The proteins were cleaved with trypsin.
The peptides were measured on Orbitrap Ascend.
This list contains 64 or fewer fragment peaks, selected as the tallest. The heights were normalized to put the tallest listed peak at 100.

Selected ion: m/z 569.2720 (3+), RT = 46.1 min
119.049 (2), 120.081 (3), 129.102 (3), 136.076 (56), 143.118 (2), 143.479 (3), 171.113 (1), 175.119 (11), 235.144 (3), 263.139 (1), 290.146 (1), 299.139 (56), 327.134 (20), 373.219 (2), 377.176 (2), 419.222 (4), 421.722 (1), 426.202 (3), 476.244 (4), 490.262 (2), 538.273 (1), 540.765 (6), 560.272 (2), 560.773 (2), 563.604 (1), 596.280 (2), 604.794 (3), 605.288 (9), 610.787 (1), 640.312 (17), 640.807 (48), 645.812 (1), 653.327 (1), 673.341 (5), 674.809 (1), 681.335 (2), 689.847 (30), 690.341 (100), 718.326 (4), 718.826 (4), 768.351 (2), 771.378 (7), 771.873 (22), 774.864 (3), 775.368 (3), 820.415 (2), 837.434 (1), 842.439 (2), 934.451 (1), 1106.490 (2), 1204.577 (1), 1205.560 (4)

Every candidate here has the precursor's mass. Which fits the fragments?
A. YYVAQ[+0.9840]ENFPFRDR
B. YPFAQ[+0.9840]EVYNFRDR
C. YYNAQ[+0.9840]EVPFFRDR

A

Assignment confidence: very likely
Fragment ions: 120.081: F immonium | 136.076: Y immonium | 143.118: internal VA-CO | 171.113: internal VA | 175.119: y1 | 235.144: internal YV-CO | 263.139: internal YV | 290.146: y2 | 299.139: a2 | 327.134: b2 | 419.222: y6^2+ | 426.202: b3 | 476.244: y7^2+ | 540.765: y8^2+ | 596.280: y9-H2O^2+ | 605.288: y9^2+ | 640.807: y10^2+ | 673.341: y5-NH3 | 681.335: y11-H2O^2+ | 690.341: y11^2+ | 771.873: y12^2+ | 820.415: y6-NH3 | 837.434: y6 | 934.451: y7-NH3